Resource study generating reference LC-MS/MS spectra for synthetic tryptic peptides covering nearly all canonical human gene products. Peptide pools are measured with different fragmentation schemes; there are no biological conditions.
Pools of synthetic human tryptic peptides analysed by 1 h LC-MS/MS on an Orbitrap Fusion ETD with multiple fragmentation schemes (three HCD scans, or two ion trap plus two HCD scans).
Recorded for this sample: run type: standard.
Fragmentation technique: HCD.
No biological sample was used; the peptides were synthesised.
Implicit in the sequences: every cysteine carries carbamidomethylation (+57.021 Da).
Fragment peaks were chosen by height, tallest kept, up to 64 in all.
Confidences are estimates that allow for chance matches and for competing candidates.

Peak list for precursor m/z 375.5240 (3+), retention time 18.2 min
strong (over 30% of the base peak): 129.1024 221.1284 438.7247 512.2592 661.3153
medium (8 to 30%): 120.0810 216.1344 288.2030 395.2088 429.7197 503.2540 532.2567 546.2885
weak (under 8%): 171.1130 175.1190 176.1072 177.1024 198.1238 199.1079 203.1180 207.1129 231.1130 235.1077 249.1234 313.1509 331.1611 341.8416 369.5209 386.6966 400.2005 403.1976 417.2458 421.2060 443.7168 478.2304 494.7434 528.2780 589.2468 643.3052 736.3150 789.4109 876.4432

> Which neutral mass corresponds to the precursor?
That works out to 1123.550 Da: (m/z − 1.00728) × 3.

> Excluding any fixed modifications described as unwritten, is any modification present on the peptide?
No, none.

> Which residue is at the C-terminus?
It is arginine (R).

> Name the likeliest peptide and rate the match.
1. TFSKDEELR | almost certain

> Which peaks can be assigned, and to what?
Imm-F	120.08
y1	175.12
int(SK-H2O)	198.12
int(FS-CO)	207.11
int(SK)	216.13
a2	221.13
b2-H2O	231.11
int(FS)	235.11
b2	249.12
y2	288.20
y5++	331.16
y8+++	341.84
prec-H2O+++	369.52
y6-NH3++	386.70
y6++	395.21
y3	417.25
y7-H2O++	429.72
y7++	438.72
int(FSKD)	478.23
y8-H2O++	503.25
y8++	512.26
y4-H2O	528.28
y4	546.29
y5-H2O	643.31
y5	661.32
y6	789.41
y7	876.44